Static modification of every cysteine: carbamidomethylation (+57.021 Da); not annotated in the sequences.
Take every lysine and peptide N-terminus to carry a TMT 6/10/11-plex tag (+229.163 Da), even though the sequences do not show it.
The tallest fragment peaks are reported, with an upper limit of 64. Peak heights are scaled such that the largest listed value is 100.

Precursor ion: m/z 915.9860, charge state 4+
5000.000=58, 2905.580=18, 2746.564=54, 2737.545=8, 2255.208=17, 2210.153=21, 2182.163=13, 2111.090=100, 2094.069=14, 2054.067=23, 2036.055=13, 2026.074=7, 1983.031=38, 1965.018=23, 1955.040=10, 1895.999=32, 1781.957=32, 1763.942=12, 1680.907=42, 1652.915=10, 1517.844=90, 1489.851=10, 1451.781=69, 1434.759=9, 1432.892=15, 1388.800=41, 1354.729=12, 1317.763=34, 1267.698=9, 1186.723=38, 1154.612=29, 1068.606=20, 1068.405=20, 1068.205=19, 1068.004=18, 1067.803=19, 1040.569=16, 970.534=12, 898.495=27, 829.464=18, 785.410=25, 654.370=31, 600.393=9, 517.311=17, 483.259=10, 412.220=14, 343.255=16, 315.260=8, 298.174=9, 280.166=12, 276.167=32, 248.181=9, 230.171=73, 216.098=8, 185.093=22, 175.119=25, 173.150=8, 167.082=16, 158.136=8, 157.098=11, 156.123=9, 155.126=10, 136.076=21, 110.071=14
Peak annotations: 175.119 -> y1 +R; 517.311 -> y4 +TLQ; 654.370 -> y5 +H; 785.410 -> y6 +M; 898.495 -> y7 +L; 1040.569 -> y9 +AA; 1154.612 -> y10 +N; 1267.698 -> y11 +L; 1354.729 -> y12 +S; 1451.781 -> y13 +P; 343.255 -> b1 +L; 600.393 -> b4 +TGV; 829.464 -> b6 +ND; 1186.723 -> b7 +K; 1317.763 -> b8 +M; 1388.800 -> b9 +A; 1517.844 -> b10 +E; 1680.907 -> b11 +Y; 1781.957 -> b12 +T; 1895.999 -> b13 +N; 1983.031 -> b14 +S; 2054.067 -> b15 +A; 2111.090 -> b16 +G; 2210.153 -> b17 +V; 1434.759 -> y13-NH3; 1763.942 -> b12-H2O; 1965.018 -> b14-H2O; 2036.055 -> b15-H2O; 2094.069 -> b16-NH3; 315.260 -> a1; 1489.851 -> a10; 1652.915 -> a11; 1955.040 -> a14; 2026.074 -> a15; 2182.163 -> a17; 157.098 -> int(GV); 167.082 -> int(PS-H2O); 185.093 -> int(PS); 216.098 -> int(TN); 280.166 -> int(PSL-H2O); 298.174 -> int(PSL); 412.220 -> int(PSLN); 483.259 -> int(PSLNA); 110.071 -> Imm-H; 136.076 -> Imm-Y; 230.171 -> intact tag
Peptide matches:
#1 LTGVNDKMAEYTNSAGVPSLNAALMHTLQR: 0.99
Mods: only the fixed ones
Molecular formula: C152[13C]8H264N42[15N]2O49S2
Mass error: -0.6 ppm
Cleavages seen: 23 of 29
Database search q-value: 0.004
Source protein: Golgi SNAP receptor complex member 1 (GOSR1, O95249)
Protein positions: 81-110
Precursor neutral mass: 3659.915 Da

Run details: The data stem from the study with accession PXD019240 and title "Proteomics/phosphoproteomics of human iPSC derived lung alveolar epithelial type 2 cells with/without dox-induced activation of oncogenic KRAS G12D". The biological material was derived from Homo sapiens. The protease here was trypsin. Acquisition was done on Q Exactive HF-X. Fragment m/z values are singly charged equivalents where a charge could be assigned, and as recorded otherwise.